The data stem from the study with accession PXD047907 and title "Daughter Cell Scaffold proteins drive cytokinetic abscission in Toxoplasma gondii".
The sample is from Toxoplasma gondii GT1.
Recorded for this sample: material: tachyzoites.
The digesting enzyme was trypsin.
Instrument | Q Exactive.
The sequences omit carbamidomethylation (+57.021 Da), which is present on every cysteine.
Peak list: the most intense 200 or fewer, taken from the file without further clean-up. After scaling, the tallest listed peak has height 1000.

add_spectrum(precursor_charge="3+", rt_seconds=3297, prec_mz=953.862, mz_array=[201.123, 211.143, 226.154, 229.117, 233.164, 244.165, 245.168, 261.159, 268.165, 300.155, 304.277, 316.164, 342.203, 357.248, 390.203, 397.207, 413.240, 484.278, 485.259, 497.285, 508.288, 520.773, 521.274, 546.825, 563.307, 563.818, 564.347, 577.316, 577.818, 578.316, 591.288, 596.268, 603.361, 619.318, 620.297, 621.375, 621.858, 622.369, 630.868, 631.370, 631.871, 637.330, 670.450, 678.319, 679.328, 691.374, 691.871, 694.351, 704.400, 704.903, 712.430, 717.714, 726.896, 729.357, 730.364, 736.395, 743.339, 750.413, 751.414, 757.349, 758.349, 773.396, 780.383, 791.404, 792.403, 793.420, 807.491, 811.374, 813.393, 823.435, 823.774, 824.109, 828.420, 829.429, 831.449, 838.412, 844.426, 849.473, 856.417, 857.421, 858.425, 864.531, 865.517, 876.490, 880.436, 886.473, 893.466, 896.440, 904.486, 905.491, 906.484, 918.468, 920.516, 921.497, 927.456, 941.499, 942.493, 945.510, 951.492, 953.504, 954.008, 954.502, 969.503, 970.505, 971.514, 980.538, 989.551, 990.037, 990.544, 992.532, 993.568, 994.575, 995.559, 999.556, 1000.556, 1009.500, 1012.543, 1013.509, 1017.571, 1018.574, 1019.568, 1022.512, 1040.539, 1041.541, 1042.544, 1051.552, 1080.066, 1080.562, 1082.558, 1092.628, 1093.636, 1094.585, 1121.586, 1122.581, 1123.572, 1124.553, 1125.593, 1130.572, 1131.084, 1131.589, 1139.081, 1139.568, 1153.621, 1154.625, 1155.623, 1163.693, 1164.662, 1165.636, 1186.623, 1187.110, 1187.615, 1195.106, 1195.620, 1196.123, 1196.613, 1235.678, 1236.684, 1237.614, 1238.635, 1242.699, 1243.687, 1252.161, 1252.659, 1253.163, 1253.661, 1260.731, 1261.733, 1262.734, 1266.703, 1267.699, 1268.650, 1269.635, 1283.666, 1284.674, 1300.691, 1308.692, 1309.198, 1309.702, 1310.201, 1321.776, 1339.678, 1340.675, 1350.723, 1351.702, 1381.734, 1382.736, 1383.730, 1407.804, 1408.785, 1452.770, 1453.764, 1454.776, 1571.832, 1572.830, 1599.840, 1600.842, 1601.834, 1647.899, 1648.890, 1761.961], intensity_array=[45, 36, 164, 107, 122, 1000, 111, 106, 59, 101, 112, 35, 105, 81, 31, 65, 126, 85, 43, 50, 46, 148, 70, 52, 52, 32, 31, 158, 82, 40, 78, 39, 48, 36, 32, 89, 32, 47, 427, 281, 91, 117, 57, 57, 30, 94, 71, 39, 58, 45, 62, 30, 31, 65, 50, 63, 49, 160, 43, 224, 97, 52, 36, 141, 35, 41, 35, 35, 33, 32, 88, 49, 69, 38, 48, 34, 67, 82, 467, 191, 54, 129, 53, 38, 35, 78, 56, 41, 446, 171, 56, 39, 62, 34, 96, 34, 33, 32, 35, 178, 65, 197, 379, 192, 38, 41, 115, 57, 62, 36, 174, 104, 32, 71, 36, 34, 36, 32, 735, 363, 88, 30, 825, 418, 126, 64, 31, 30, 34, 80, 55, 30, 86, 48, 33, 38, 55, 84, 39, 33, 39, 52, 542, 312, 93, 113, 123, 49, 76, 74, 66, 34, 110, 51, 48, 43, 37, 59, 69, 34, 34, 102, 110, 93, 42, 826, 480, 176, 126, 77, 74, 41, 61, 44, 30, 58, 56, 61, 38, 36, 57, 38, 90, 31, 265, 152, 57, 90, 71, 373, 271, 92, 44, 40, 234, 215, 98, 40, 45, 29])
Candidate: IFETEHVIAILDAFPAVEGHSLLIPK (prob. 99%)
PTMs: none
Chemical formula: C135H211N31O37
Calculated mass: 2858.5582 Da
From protein: Putative Hit family protein involved in cell-cycle regulation (TGGT1_243580, A0A125YTN5)
Taxon: Toxoplasma gondii
Residues whose order the peaks leave open: I1-F2, T4-E5, P15-A16, G19-H20, P25-K26
Matched peaks:
201.123	internal SL
211.143	internal IP
226.154	y(2)-18
229.117	internal LD
233.164	a(2)
244.165	y(2)
245.168	y(2) isotope
261.159	b(2)
268.165	internal PAV
300.155	internal LDA
316.164	internal AFP
342.203	internal ILD
357.248	y(3)
390.203	b(3)
397.207	internal PAVE
413.240	internal AILD
485.259	b(8)(2+)
497.285	y(9)(2+)
520.773	b(9)(2+)
521.274	b(9)(2+) isotope
546.825	y(10)(2+)
577.316	b(10)(2+)
577.818	b(10)(2+) isotope
578.316	b(10)(2+) 2nd isotope
591.288	internal PAVEGH
620.297	b(5)
621.858	y(12)-18(2+)
630.868	y(12)(2+)
631.370	y(12)(2+) isotope
631.871	y(12)(2+) 2nd isotope
670.450	y(6)
691.374	b(12)(2+)
691.871	b(12)(2+) isotope
704.400	y(13)(2+)
704.903	y(13)(2+) isotope
726.896	b(13)(2+)
729.357	a(6)
730.364	a(6) isotope
757.349	b(6)
758.349	b(6) isotope
828.420	a(7)
829.429	a(7) isotope
838.412	b(7)-18
856.417	b(7)
857.421	b(7) isotope
858.425	b(7) 2nd isotope
864.531	y(8)
951.492	b(8)-18
969.503	b(8)
970.505	b(8) isotope
971.514	b(8) 2nd isotope
993.568	y(9)
994.575	y(9) isotope
1012.543	a(9)
1040.539	b(9)
1041.541	b(9) isotope
1042.544	b(9) 2nd isotope
1092.628	y(10)
1093.636	y(10) isotope
1139.081	b(21)(2+)
1153.621	b(10)
1154.625	b(10) isotope
1155.623	b(10) 2nd isotope
1186.623	b(22)-18(2+)
1195.620	b(22)(2+)
1196.123	b(22)(2+) isotope
1235.678	y(23)(2+)
1252.161	b(23)(2+)
1252.659	b(23)(2+) isotope
1253.163	b(23)(2+) 2nd isotope
1253.661	b(23)(2+) 3rd isotope
1260.731	y(12)
1261.733	y(12) isotope
1262.734	y(12) 2nd isotope
1266.703	b(11)
1267.699	b(11) isotope
1308.692	b(24)(2+)
1309.198	b(24)(2+) isotope
1309.702	b(24)(2+) 2nd isotope
1310.201	b(24)(2+) 3rd isotope
1381.734	b(12)
1382.736	b(12) isotope
1383.730	b(12) 2nd isotope
1407.804	y(13)
1452.770	b(13)
1453.764	b(13) isotope
1454.776	b(13) 2nd isotope
1599.840	b(14)
1600.842	b(14) isotope
1601.834	b(14) 2nd isotope